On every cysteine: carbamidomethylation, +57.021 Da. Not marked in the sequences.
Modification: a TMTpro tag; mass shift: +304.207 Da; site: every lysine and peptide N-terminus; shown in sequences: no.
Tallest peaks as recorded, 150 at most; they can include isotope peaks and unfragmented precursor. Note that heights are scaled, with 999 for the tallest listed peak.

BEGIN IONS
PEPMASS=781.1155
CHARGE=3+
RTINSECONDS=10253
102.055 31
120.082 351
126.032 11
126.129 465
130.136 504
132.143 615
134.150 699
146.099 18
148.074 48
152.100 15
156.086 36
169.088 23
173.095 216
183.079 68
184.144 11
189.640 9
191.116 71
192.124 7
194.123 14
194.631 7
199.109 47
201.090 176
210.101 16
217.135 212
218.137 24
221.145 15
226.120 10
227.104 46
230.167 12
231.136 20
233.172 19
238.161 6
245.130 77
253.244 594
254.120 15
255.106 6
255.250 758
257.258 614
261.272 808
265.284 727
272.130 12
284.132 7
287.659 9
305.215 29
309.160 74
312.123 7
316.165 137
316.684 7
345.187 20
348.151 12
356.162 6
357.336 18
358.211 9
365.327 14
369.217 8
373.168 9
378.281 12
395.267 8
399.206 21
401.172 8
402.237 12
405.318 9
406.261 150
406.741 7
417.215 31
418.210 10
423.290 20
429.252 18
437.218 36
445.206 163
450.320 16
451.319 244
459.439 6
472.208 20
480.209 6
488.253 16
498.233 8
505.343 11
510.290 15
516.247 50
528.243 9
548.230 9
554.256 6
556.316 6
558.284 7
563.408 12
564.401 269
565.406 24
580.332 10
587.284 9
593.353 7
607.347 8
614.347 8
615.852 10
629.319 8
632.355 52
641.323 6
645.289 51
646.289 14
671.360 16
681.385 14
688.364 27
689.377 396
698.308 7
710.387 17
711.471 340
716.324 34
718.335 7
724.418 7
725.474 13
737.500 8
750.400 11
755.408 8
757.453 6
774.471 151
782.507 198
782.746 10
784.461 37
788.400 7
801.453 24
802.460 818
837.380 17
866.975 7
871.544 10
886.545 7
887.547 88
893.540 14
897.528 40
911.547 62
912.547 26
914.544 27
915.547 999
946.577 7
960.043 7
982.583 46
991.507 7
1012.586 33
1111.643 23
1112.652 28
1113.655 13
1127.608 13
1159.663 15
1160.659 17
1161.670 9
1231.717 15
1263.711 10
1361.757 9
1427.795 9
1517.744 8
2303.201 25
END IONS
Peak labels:
* 451.319 = y(1) +K
* 564.401 = y(2) +L
* 711.471 = y(3) +F
* 911.547 = y(5) +EA
* 982.583 = y(6) +A
* 556.316 = y(7)^2 +E
* 406.261 = b(1) +T
* 632.355 = b(3) +PE
* 689.377 = b(4) +G
* 802.460 = b(5) +L
* 915.547 = b(6) +L
* 1012.586 = b(7) +P
* 1159.663 = b(8) +F
* 893.540 = y(5)-H2O
* 614.347 = b(3)-H2O
* 671.360 = b(4)-H2O
* 897.528 = b(6)-H2O
* 887.547 = a(6)
* 316.165 = internal PFA
* 358.211 = internal LPF
* 445.206 = internal PFAE
* 510.290 = internal PEGLL
* 516.247 = internal PFAEA
* 607.347 = internal PEGLLP
* 645.289 = internal PFAEAE
* 102.055 = immonium E
* 120.082 = immonium F
* 305.215 = cleaved tag
* 126.129 = reporter ion
* 130.136 = reporter ion
* 132.143 = reporter ion
* 134.150 = reporter ion
* 565.406 = y(2) iso1
* 646.289 = internal PFAEAE iso1
* 912.547 = y(5) iso1
* 1160.659 = b(8) iso1
* 1161.670 = b(8) iso2
Ranked matches:
1. TPEGLLPFAEAEAFLK, 99%
Formula: C98[13C]14H175N19[15N]4O30; Precursor error: +0.9 ppm; Protein: MAP7 domain-containing protein 1 isoform X2 (Map7d1, A0A9J7FCK6); Organism: Cricetulus griseus; Precursor neutral mass: 2340.325 Da; Residues whose order the peaks leave open: P2-E3, E12-A13

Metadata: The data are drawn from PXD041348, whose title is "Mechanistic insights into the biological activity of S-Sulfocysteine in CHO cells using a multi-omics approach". Sample organism: Cricetulus griseus. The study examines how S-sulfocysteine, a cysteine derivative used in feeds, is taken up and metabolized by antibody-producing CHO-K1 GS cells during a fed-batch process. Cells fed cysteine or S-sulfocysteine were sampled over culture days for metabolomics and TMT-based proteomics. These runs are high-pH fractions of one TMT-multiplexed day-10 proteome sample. Recorded for this sample: run type: fraction series; strain: CHO-K1 GS; material: cells; extract: tryptic peptides, high pH reversed-phase fraction; fraction: fraction 3. The sample was digested using trypsin. MS/MS acquired on timsTOF Pro.